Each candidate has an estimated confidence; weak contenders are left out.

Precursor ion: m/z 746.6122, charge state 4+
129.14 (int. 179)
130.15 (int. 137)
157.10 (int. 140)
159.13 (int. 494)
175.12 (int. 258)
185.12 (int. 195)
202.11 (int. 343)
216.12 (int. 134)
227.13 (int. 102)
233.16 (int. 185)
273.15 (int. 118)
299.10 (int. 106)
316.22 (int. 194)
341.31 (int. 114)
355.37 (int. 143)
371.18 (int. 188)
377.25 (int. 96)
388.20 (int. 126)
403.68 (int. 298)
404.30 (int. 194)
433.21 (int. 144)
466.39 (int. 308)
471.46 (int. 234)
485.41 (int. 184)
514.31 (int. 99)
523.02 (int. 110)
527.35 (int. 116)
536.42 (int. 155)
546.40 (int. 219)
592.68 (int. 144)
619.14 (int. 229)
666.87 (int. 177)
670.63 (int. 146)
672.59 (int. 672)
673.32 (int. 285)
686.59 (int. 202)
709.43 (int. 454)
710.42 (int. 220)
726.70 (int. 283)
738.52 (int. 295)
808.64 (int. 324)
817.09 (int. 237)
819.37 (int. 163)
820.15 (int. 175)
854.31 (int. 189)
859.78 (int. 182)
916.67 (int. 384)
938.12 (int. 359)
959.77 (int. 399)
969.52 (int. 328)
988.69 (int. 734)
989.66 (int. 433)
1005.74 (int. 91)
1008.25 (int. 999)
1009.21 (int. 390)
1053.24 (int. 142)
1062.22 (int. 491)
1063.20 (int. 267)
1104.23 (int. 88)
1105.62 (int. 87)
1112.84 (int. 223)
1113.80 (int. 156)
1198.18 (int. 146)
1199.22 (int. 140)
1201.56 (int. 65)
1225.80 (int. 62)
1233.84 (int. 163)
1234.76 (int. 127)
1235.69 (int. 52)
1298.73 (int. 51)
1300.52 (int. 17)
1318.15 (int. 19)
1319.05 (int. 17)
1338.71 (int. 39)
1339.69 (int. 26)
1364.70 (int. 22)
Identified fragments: 157.10 = y1-H2O+; 175.12 = y1+; 355.37 = b6++; 403.68 = b7++; 433.21 = b4+; 485.41 = b8++; 546.40 = b5+; 672.59 = y16+++; 686.59 = y10++ or b17+++; 709.43 = b6+; 710.42 = b6+ M+1; 808.64 = y12++; 959.77 = y15++; 969.52 = b8+; 1008.25 = y16++; 1225.80 = y9-NH3+
ID: ASHHIYPYPSSQEDEEWLRPVMRR
Confidence: strong, 90%
Runners-up: none in contention
Modified residues: none; Molecular formula: C132H195N39O39S; Matched intensity: 31%; Bond coverage: 8 of 23; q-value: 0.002; Species: Mus musculus; Residues the ladder does not order: A1-H4, S10-Q12, E13-R23

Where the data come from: The sample comes from Mus musculus. Conditions of this sample: strain: TX1072 female embryonic stem cell line or derived clone; material: embryonic stem cell nuclear extract; extract: anti-FLAG immunoprecipitation, on-bead digest. The protein sample was treated with trypsin for digestion. MS2 spectra: HCD, acquired on Orbitrap Fusion. Expect fragment mass errors of up to 0.5 m/z.